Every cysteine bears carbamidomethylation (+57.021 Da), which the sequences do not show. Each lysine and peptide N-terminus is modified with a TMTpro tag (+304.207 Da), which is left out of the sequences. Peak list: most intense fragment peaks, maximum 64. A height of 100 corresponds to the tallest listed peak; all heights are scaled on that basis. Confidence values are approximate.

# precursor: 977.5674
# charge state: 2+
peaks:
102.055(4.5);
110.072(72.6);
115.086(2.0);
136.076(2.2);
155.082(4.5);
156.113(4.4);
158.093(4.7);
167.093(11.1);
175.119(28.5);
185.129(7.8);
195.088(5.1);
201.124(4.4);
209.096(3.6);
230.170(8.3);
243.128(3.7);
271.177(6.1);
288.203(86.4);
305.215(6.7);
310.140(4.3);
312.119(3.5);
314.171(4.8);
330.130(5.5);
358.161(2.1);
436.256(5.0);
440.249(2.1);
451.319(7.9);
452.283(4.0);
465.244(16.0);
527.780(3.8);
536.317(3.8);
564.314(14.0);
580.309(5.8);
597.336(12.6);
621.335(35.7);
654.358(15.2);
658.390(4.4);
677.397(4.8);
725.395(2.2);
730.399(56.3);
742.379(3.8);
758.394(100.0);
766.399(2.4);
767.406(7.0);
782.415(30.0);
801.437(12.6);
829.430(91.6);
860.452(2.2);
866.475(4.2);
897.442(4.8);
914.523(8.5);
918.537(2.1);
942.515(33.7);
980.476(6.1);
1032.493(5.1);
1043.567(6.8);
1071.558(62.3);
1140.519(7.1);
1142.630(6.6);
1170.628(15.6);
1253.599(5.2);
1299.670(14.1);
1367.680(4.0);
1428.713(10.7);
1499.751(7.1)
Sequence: MQLLQSLQEQK
Conf.: 60%
Next best: M(+15.99)SPDIKQELLR (prob. 5%)
The fragments do not clearly separate these candidates.
Measured neutral mass: 1953.120 Da
Explained peaks (top candidate): 102.06 = immonium E | 305.22 = whole tag | 436.26 = b1 | 451.32 = y1 | 536.32 = a2 | 564.31 = b2 | 677.40 = b3 | 918.54 = b5

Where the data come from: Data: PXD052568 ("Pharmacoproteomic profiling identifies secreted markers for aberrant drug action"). The origin of the sample is Homo sapiens. Secretome or cell samples prepared by SP3 with trypsin/LysC digestion, TMT or TMTpro labelling, and high-pH reversed-phase fractionation. Nano-LC C18 (50 cm) separation, data-dependent HCD on Q Exactive or Orbitrap Fusion Lumos. Recorded for this sample: strain: HepaRG. Enzyme: trypsin.